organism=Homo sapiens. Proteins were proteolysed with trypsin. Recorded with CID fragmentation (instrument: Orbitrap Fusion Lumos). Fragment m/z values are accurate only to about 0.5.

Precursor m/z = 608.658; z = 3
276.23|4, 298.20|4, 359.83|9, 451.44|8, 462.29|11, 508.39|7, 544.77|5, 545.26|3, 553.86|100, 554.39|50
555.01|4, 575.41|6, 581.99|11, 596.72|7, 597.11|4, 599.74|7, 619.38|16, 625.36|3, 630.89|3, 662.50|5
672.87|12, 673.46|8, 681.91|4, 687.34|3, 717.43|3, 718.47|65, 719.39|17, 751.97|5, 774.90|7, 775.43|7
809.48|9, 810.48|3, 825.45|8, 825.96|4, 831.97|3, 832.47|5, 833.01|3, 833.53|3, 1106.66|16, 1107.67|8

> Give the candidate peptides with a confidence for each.
[TMTpro]-GEAGVPAEFSIWTR (99%)

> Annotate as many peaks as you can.
| m/z | ion |
|---|---|
| 553.86 | y_9^2 |
| 718.47 | b_5 |
| 719.39 | b_5+i |
| 1106.66 | y_9 |
| 619.38 | b_4 |
| 672.87 | b_11-H2O^2 |
| 581.99 | b_9^2 |
| 462.29 | y_3 |
| 359.83 | b_5^2 |
| 809.48 | y_6 |
| 1107.67 | y_9+i |
| 825.45 | b_13^2 |
| 774.90 | b_12^2 |
| 508.39 | b_8^2 |
| 575.41 | y_4 |
| 662.50 | y_5 |
| 681.91 | b_11^2 |
| 276.23 | y_2 |
| 810.48 | y_6+i |
| 625.36 | b_10^2 |

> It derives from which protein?
Filamin-B (FLNB, O75369), residues 2206 to 2219.